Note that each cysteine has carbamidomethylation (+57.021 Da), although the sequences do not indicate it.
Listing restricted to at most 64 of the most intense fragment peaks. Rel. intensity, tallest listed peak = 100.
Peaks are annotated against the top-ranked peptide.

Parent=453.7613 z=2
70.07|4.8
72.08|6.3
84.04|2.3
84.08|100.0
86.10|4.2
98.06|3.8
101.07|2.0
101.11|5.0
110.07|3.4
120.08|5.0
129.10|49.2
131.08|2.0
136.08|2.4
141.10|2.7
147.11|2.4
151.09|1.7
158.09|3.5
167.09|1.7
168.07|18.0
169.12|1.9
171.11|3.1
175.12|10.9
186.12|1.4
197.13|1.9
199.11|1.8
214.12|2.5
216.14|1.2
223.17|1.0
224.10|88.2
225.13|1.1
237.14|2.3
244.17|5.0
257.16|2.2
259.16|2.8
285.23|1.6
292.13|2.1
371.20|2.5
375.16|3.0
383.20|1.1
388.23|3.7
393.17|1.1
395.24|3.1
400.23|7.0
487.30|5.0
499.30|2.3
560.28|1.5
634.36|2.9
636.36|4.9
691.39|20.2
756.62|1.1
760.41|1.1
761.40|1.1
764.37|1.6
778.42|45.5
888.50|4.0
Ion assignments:
- 72.08: Imm-V
- 84.08: Imm-K-17
- 101.11: a1
- 120.08: Imm-F
- 158.09: y1-17
- 175.12: y1
- 199.11: b2-17
- 216.14: b2
- 257.16: y2-17
- 292.13: internal SGF
- 371.20: y3-17
- 388.23: y3
- 487.30: y4
- 634.36: y5
- 691.39: y6
- 760.41: y7-18
- 761.40: y7-17
- 778.42: y7
Best candidate: KSGFVNVR (0.99)
Molecular formula: C40H67N13O11
Mass error: -0.3 ppm
Explained intensity: 47%
Cleavages seen: 6 of 7
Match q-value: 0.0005
Order not shown by the fragments: N6-V7

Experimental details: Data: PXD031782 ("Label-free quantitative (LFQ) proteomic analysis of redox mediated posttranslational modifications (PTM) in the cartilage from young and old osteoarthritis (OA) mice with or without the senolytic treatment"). Taxon: Mus musculus. The study asks whether intra-articular senolytic treatment (UBX0101, a p53/MDM2 interaction inhibitor) changes oxidative post-translational modifications (advanced glycation and lipoxidation end products) and protein abundance in knee joint cartilage of young and aged mice with surgically induced osteoarthritis. Young (10 week) and aged (19 month) male mice received anterior cruciate ligament transection and then vehicle or UBX0101 injections, and cartilage proteins were analysed by label-free proteomics. Conditions of this sample: strain: C57BL/6; material: knee joint cartilage; health: osteoarthritis (anterior cruciate ligament transection). Enzyme used for proteolysis: trypsin. Note that the instrument was Q Exactive HF.